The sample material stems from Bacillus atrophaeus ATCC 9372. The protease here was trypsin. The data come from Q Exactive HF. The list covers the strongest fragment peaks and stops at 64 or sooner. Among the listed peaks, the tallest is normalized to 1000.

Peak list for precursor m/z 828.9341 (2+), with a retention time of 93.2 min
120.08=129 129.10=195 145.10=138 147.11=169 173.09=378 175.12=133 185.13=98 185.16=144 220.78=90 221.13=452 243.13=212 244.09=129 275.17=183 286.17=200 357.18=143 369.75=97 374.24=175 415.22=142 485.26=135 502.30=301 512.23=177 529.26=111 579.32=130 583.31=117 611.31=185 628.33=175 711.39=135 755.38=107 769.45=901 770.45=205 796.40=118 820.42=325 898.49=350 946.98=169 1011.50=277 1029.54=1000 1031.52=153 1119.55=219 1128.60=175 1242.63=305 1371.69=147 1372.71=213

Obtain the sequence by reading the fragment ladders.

Since the precursor at m/z 828.9341 has charge 2+, its neutral mass is 1655.854 Da.

y series, read from the C-terminus, starting from water plus a proton (19.018):
y1 147.11: +128.09 = K
y2 275.17: +128.06 = Q
y3 374.24: +99.07 = V
y4 502.30: +128.06 = Q
y 769.45: +267.15 = unidentified residues
y 898.49: +129.04 = E
y 1029.54: +131.05 = M
y 1128.60: +99.06 = V
y 1242.63: +114.03 = N
y 1371.69: +129.06 = E
From the last y ion to the whole peptide (MH+): 285.17 = unidentified residues

b series read N-terminus first; origin at a proton (1.007):
b2 173.09: +172.08 = a gap consistent with A + T
b3 286.17: +113.08 = L/I
b4 415.22: +129.05 = E
b5 529.26: +114.04 = N
b6 628.33: +99.07 = V

The steps fix <gap 172.08>LENVME<gap 267.15>QVQK, where a mass stands for residues that they leave open. Read L as L or I.

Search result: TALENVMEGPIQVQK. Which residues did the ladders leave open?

Gap 172.08 -> TA (172.085)
Gap 267.15 -> GPI (267.158)
Calculated mass 1655.855 Da; observed 1655.854 Da.

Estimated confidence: 0.99
Ions assigned: y1-H2O 129.10; a2 145.10; y1 147.11; b2 173.09; int AL 185.13; int LE 243.13; int EN 244.09; y2 275.17; b3 286.17; int LEN 357.18; y3 374.24; b4 415.22; y4-NH3 485.26; y4 502.30; b5-NH3 512.23; b5 529.26; b6-NH3 611.31; b6 628.33; y7 769.45; precursor-NH3 2+ 820.42; y8 898.49; y9 1029.54; y10 1128.60; y11 1242.63; y12 1371.69